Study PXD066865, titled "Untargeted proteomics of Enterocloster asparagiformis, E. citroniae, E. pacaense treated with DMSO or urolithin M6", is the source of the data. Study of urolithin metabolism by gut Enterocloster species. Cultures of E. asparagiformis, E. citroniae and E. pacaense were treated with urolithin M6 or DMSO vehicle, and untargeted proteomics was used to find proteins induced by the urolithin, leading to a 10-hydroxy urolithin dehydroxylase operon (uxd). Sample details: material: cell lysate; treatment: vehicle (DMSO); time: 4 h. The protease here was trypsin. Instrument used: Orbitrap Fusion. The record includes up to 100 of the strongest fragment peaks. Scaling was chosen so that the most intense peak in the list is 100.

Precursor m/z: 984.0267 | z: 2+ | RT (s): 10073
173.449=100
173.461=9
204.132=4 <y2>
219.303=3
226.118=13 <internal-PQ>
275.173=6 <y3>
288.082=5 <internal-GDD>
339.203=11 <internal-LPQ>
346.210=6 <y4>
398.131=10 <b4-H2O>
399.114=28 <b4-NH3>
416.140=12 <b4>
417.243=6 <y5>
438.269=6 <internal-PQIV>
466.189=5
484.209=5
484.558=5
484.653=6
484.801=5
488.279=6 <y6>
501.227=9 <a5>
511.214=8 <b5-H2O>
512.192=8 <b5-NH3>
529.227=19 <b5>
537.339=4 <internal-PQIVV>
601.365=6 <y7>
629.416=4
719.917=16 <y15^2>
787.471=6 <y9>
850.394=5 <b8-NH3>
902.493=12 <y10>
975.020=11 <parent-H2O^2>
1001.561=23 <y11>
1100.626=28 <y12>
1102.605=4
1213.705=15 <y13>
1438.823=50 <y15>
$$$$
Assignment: QGDDLPQIVVDSVLAAAAGK
Probability: 0.99
Modifications: none
Calculated monoisotopic mass: 1966.0371 Da
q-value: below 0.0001
Protein: Coenzyme F420:L-glutamate ligase-like domain-containing protein (CLOSTASPAR_02676, C0D094)
Observed mass: 1966.039 Da
Order not shown by the fragments: Q1-D4, P6-Q7, S12-V13, G19-K20